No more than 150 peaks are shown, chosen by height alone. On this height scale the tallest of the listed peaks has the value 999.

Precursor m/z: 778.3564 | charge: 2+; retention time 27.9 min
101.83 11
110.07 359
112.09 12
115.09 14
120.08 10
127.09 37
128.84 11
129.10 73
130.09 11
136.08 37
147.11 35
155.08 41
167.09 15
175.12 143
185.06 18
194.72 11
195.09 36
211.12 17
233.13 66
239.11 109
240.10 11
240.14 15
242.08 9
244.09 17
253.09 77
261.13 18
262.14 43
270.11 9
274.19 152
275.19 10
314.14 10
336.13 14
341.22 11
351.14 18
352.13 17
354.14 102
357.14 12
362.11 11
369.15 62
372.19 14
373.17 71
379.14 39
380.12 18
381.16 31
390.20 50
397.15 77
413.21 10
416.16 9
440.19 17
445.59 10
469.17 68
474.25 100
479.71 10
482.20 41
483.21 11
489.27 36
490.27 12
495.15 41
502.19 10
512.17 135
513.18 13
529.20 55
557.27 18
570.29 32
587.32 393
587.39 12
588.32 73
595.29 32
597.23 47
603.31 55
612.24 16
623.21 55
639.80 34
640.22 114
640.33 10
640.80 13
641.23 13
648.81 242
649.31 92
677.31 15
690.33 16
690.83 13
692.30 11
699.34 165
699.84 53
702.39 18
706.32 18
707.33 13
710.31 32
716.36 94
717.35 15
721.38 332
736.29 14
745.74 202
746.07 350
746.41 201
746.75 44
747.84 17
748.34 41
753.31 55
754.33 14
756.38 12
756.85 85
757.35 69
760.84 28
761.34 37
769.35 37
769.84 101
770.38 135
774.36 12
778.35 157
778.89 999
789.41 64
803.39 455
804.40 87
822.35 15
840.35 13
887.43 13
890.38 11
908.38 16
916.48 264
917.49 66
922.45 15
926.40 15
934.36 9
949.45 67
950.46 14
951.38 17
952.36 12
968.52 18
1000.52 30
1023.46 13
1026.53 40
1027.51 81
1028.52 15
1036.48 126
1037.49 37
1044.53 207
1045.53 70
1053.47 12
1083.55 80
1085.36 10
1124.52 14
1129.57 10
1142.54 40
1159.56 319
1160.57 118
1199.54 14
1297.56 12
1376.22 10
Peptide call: (+43.01)-DTHDQLSEPSEVR, 0.75
Neutral mass: 1554.698 Da
Matched peaks: 110.07 immonium H, 112.09 immonium R-NH3, 175.12 y1, 211.12 int TH-CO, 239.11 int TH, 242.08 b2-H2O, 244.09 int DQ, 253.09 int HD, 274.19 y2, 275.19 y2+i, 314.14 int SEP, 336.13 int THD-H2O, 354.14 int THD, 369.15 a3, 379.14 b3-H2O, 397.15 b3, 413.21 int PSEV, 482.20 int THDQ, 483.21 int THDQ+i, 512.17 b4, 513.18 b4+i, 570.29 y5-NH3, 587.32 y5, 588.32 y5+i, 623.21 b5-NH3, 639.80 y11-H2O(2+), 648.81 y11(2+), 649.31 y11(2+)+i, 690.33 y12-H2O(2+), 690.83 y12-H2O(2+)+i, 699.34 y12(2+), 699.84 y12(2+)+i, 716.36 y6, 736.29 b6-NH3, 753.31 b6, 769.35 parent-H2O(2+), 769.84 parent-NH3(2+), 778.35 parent(2+), 803.39 y7, 804.40 y7+i, 822.35 b7-H2O, 840.35 b7, 916.48 y8, 917.49 y8+i, 951.38 b8-H2O, 952.36 b8-NH3, 1026.53 y9-H2O, 1027.51 y9-NH3, 1028.52 y9-NH3+i, 1044.53 y9, 1045.53 y9+i, 1142.54 y10-NH3, 1159.56 y10, 1160.57 y10+i

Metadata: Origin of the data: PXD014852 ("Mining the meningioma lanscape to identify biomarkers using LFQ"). The sample was sourced from Homo sapiens. Experimental condition: material: brain tumor tissue; clinical group: meningioma. Proteolysis: trypsin. Measured on Q Exactive (HCD).